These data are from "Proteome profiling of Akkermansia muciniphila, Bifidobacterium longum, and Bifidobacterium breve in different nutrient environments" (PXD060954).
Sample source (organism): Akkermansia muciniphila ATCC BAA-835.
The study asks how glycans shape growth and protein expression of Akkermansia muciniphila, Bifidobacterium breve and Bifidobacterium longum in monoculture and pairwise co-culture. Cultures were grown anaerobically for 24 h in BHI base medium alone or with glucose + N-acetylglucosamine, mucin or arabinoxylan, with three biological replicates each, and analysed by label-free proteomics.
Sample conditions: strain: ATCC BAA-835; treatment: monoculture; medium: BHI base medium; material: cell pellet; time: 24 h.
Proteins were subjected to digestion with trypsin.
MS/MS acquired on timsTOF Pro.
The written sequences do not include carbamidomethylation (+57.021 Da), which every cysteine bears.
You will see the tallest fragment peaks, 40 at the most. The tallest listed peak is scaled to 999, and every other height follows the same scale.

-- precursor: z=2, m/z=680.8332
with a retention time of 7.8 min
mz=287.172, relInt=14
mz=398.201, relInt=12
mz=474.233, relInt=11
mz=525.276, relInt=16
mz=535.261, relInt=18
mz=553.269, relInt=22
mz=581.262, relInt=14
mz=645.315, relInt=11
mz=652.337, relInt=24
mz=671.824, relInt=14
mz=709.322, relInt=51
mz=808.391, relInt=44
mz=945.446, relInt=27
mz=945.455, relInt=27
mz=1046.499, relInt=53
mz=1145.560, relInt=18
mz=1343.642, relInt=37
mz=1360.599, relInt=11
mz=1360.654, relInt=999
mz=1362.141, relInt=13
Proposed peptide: AGSVTHVQENYR
Confidence: secure, 99%
Mods: none | Calculated monoisotopic mass: 1359.6531 Da | Mass error: -0.9 ppm | Intensity explained: 92% | Backbone bonds with an ion: 7 of 11 | Protein match: Aldo/keto reductase (Amuc_1775, B2UMN7) | Stretches of unproven order: G2-S3, E9-R12
Peaks accounted for: y4 581.26, y5 709.32, y6 808.39, y7 945.46, y8 1046.50, y9 1145.56, y11^2 645.32, b6 553.27, b7 652.34, b5-H2O 398.20, b6-H2O 535.26, a6 525.28, parent-H2O^2 671.82, parent 1360.65